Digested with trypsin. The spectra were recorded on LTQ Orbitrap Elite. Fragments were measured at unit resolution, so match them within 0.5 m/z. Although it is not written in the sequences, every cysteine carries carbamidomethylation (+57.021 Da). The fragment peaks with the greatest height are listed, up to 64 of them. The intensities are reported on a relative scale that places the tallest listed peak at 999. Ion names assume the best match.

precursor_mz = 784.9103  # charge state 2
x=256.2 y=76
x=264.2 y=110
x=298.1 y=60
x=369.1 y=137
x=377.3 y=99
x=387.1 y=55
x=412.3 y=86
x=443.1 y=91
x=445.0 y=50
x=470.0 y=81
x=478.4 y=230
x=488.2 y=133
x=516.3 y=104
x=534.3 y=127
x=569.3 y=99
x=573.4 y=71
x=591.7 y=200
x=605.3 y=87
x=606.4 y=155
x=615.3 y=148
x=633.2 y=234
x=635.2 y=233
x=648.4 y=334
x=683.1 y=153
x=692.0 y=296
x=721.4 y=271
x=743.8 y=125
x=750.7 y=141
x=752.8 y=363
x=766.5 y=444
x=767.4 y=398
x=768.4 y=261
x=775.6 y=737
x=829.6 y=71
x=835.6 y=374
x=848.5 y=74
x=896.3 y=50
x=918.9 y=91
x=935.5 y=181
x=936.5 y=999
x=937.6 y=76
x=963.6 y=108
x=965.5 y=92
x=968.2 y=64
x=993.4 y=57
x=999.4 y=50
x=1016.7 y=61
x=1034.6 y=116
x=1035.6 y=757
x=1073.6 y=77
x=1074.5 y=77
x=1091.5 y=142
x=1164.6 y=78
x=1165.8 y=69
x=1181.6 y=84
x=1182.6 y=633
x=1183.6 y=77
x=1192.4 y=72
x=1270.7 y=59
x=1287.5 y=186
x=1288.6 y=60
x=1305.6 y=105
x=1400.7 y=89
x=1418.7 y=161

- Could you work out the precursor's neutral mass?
  1567.806 Da, calculated as (m/z − 1.00728) × 2.

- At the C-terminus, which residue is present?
  K, that is, lysine.

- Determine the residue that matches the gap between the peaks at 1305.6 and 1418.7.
  The spacing of 113.1 matches leucine or isoleucine (L/I), whose residue mass is 113.1.

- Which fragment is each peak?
  264.2 y2; 377.3 y3; 478.4 y4; 606.4 y6; 721.4 y7; 835.6 y8; 936.5 y9; 1035.6 y10; 1182.6 y11; 648.4 y12²⁺; 692.0 y13²⁺; 387.1 b4; 534.3 b5; 633.2 b6; 848.5 b8; 1091.5 b11; 1192.4 b12; 1305.6 b13; 1418.7 b14; 683.1 y13-H2O²⁺; 256.2 b3-H2O; 369.1 b4-H2O; 516.3 b5-H2O; 615.3 b6-H2O; 1074.5 b11-NH3; 1287.5 b13-H2O; 1400.7 b14-H2O; 605.3 a6; 775.6 precursor-H2O²⁺; 937.6 y9 M+1; 1183.6 y11 M+1

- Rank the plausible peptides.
  DASLM[+15.9949]VTNDGATILK[+4.0251]
Certainty: 0.99